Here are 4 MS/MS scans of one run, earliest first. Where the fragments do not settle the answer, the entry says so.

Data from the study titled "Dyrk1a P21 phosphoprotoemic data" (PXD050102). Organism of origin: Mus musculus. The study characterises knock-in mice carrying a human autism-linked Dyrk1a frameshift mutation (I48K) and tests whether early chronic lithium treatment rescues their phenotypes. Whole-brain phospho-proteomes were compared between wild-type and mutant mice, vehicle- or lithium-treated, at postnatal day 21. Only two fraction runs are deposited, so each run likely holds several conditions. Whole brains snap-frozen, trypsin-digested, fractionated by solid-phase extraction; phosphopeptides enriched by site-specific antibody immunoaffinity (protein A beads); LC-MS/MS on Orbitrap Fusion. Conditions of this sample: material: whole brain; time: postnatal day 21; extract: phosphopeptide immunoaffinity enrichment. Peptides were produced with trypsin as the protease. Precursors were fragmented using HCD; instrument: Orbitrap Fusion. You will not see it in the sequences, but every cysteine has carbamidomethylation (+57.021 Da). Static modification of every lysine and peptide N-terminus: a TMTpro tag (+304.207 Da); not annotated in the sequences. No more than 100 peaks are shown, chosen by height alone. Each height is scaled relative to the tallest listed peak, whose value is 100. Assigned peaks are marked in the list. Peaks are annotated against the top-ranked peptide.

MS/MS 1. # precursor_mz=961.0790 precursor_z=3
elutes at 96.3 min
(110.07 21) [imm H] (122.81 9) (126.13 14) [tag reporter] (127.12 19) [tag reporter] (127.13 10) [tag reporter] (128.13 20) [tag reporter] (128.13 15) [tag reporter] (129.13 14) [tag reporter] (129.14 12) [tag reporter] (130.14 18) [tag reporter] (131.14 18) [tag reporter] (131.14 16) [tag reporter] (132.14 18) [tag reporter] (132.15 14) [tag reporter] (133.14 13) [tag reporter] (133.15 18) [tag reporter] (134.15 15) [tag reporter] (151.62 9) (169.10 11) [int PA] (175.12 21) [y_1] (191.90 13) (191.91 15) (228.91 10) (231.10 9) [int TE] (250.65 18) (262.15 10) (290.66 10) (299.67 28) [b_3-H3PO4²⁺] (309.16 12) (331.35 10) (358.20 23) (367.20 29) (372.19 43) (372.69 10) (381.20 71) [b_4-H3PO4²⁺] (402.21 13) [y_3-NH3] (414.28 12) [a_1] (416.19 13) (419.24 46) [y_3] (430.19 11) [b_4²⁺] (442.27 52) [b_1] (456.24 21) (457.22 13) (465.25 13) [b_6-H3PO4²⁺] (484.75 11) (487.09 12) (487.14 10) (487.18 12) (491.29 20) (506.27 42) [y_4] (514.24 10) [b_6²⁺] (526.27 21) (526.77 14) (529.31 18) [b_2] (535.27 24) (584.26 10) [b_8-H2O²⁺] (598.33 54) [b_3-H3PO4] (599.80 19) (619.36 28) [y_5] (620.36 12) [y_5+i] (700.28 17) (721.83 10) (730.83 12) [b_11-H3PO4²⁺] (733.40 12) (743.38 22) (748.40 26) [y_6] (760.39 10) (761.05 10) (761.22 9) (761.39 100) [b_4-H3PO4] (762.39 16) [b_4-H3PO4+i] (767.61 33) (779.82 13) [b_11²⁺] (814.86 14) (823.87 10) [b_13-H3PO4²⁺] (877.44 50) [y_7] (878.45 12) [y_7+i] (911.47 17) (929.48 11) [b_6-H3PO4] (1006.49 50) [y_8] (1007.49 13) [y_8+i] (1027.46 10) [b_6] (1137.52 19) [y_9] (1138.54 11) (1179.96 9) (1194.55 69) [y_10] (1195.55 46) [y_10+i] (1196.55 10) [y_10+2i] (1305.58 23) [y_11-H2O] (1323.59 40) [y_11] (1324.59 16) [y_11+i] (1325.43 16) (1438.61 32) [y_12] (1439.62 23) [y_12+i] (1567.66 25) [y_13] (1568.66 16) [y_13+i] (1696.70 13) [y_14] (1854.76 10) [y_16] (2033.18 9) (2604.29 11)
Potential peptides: {"HSS(ph)YPAGTEEDEGMEEELSPFR": 0.95}
Calculated mass: 2880.2122 Da | Observed mass: 2880.215 Da | Order taken from the database: S3-Y4, P5-A6, G7-T8, P20-F21

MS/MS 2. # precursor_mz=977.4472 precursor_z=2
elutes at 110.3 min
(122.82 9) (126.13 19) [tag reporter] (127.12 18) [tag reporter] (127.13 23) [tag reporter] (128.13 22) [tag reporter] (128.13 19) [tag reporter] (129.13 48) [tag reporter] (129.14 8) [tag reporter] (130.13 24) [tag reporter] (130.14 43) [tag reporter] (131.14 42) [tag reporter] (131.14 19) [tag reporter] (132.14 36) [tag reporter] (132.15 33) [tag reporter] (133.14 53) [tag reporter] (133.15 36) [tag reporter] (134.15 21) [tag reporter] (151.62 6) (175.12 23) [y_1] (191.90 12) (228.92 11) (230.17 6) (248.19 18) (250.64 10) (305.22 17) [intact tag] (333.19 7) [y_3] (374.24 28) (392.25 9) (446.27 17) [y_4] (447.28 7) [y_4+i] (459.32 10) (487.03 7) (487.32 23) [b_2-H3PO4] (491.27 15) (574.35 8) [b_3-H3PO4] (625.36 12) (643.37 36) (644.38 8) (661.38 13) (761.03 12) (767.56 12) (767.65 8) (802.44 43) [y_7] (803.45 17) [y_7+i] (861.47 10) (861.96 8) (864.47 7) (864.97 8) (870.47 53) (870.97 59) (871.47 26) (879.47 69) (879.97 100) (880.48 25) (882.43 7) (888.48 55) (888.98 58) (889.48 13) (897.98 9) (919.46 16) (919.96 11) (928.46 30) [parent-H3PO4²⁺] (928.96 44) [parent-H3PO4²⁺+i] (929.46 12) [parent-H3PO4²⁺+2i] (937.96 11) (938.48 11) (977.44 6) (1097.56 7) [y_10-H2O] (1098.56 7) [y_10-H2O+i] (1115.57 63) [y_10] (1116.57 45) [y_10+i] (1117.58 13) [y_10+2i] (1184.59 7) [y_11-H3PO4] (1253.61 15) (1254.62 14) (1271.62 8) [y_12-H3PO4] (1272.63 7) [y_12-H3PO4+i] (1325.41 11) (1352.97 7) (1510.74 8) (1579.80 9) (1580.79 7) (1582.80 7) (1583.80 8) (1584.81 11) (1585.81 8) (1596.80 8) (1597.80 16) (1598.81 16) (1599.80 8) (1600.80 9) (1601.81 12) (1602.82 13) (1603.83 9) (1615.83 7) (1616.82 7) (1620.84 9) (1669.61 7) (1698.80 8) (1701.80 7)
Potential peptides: {"S(ph)LSS(ph)PTDNLELSAR": 0.70, "SLS(ph)S(ph)PTDNLELSAR": 0.25}
The site of the modification is ambiguous.
Observed mass: 1952.880 Da

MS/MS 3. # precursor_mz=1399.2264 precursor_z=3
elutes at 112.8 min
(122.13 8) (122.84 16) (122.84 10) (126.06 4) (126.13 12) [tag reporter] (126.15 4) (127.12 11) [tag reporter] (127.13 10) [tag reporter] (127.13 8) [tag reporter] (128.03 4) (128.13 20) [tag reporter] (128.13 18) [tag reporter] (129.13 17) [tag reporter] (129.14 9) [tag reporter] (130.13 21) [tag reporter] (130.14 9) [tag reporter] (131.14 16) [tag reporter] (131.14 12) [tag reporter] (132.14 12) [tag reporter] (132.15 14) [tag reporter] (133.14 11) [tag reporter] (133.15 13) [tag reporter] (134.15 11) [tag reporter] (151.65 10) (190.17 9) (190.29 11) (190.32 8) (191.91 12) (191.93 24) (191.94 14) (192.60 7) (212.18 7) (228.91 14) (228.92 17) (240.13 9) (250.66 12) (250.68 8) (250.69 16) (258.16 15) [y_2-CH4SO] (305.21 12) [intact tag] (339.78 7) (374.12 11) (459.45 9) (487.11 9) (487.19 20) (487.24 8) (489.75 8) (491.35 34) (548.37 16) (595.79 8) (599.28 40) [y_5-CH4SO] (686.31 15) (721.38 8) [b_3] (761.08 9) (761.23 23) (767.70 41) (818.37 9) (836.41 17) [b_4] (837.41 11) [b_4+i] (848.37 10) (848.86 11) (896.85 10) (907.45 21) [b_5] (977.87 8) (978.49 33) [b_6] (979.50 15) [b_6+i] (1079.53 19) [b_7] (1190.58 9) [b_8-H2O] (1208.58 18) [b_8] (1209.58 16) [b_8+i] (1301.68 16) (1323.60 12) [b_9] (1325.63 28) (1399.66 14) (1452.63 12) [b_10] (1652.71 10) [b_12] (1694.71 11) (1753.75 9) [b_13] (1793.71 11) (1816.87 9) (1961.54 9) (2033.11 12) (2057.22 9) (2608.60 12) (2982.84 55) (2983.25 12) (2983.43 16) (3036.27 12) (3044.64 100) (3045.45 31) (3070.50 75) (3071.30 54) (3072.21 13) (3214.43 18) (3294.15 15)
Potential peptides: {"WTEDAATEDEEATAGLSCPASLTDS(ph)EDES(ph)PEDM(ox)R": 0.50, "WTEDAATEDEEATAGLSCPASLT(ph)DSEDES(ph)PEDM(ox)R": 0.10, "WTEDAATEDEEATAGLSCPAS(ph)LTDSEDES(ph)PEDM(ox)R": 0.10, "WTEDAATEDEEATAGLS(ph)CPASLTDSEDES(ph)PEDM(ox)R": 0.05}
The site of the modification is ambiguous.
Observed mass: 4194.657 Da

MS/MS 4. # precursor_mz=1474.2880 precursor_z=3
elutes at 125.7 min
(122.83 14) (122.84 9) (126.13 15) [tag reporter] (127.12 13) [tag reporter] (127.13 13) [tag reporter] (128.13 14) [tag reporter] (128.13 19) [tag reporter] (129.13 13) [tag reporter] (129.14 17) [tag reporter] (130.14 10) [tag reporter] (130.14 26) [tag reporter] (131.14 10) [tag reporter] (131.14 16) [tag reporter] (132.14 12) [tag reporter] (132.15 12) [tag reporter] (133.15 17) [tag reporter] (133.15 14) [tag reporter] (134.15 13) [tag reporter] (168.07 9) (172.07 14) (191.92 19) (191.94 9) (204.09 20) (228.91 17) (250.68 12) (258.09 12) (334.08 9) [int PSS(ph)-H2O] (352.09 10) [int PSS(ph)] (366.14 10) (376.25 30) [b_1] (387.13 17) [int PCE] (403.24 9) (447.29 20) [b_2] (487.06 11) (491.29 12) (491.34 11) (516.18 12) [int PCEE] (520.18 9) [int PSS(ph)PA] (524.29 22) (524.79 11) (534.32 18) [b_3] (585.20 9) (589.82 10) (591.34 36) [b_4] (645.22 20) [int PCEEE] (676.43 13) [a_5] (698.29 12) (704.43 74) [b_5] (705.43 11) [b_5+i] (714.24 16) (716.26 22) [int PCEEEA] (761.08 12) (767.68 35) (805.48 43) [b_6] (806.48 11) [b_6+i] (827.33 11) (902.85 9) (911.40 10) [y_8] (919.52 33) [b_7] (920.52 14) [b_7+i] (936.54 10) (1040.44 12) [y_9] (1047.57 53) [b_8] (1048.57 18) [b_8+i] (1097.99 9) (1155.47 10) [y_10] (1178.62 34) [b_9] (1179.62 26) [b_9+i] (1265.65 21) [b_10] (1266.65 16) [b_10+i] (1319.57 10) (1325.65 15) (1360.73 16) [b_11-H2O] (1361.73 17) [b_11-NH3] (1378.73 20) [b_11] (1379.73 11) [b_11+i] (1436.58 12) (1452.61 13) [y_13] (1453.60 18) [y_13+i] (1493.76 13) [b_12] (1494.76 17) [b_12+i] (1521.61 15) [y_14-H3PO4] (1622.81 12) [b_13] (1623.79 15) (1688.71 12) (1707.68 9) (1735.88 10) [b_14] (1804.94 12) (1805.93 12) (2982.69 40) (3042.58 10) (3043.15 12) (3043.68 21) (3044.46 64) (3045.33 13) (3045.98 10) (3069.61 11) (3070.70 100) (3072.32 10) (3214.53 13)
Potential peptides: {"AASGITNQMSIDELS(ph)PCEEEAPSS(ph)PAEDEHNQNGNLD": 0.85}
Calculated mass: 4419.7994 Da | Observed mass: 4419.842 Da | Order taken from the database: S15-S24, P25-E27, H30-D37